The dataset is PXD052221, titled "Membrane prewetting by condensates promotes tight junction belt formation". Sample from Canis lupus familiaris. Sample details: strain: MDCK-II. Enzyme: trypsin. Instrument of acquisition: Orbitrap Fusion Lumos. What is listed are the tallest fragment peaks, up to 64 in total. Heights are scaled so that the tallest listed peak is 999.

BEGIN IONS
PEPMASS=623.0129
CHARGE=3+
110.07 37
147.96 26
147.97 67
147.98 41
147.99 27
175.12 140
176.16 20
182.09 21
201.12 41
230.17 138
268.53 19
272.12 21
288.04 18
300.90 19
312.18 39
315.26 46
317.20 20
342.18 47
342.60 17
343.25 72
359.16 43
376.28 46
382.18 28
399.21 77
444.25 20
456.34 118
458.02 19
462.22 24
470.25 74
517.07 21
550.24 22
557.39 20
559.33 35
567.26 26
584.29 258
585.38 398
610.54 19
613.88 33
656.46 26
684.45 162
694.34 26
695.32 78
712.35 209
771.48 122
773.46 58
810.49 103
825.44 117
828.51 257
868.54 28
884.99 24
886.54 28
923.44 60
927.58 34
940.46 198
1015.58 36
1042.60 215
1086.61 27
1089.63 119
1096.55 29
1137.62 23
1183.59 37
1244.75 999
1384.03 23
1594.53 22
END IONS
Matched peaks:
y1 +R 175.12
y2 +H 312.18
y3 +S 399.21
y4 +A 470.25
y5 +N 584.29
y6 +Q 712.35
y7 +L 825.44
y8 +D 940.46
y10 +GV 1096.55
y11 +S 1183.59
b1 +(tmt)-I 343.25
b2 +L 456.34
b3 +E 585.38
b4 +V 684.45
b5 +S 771.48
b6 +G 828.51
b7 +V 927.58
b8 +D 1042.60
y3-NH3 382.18
y5-NH3 567.26
y6-H2O 694.34
y6-NH3 695.32
y8-NH3 923.44
y8-NH3 2+ 462.22
b6-H2O 810.49
a1 315.26
a3 557.39
a4 656.46
internal GVD 272.12
internal SGVD 359.16
imm H 110.07
whole tag 230.17
Peptide: (tmt)-ILEVSGVDLQNASHR, 99%
PTMs: a TMT 6/10/11-plex tag on the N-terminus; Molecular formula: C77[13C]4H136N23[15N]O26; Theoretical neutral mass: 1866.0162 Da